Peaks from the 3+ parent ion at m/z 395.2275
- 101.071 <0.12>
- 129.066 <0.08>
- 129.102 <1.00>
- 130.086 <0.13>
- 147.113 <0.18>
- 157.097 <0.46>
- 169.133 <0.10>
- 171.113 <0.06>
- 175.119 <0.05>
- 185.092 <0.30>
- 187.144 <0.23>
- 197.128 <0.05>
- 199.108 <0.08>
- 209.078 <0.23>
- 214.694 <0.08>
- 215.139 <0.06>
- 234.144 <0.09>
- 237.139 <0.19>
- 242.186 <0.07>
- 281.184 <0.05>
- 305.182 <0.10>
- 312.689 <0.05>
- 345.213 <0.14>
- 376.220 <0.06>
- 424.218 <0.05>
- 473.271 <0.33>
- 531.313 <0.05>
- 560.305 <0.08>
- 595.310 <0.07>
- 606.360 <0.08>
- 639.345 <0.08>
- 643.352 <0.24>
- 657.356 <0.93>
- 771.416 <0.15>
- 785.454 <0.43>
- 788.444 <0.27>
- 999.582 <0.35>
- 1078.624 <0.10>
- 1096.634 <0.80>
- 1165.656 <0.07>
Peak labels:
mz,ion
147.113,y1 +K
234.144,y2 +S
305.182,y3 +A
376.220,y4 +A
473.271,y5 +P
237.139,y5^2+
560.305,y6 +S
657.356,y7 +P
785.454,y8 +K
999.582,y10 +TI
1096.634,y11 +P
185.092,b2 +SP
312.689,b6^2+
129.102,y1-H2O
130.086,y1-NH3
639.345,y7-H2O
1078.624,y11-H2O
606.360,b6-H2O
157.097,a2
171.113,int PT-CO
187.144,int TI-CO
197.128,int TI-H2O
199.108,int PT
215.139,int TI
242.186,int IK
424.218,int PSPAA
Peptide: SPTIKPSPAASK (0.99)
Elemental formula: C52H90N14O17
Calculated mass: 1182.6608 Da
Share of listed intensity explained: 79%
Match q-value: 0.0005
Protein's organism: Homo sapiens

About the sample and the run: Taxon: Homo sapiens. Sample conditions: strain: U2OS; material: cell lysate pull-down (bound fraction); extract: nanotrap immunoprecipitation. The protease here was trypsin. The instrument in this experiment was Q Exactive HF. The peak lists were processed by MaxQuant, which moves fragments of known charge to their 1+ m/z.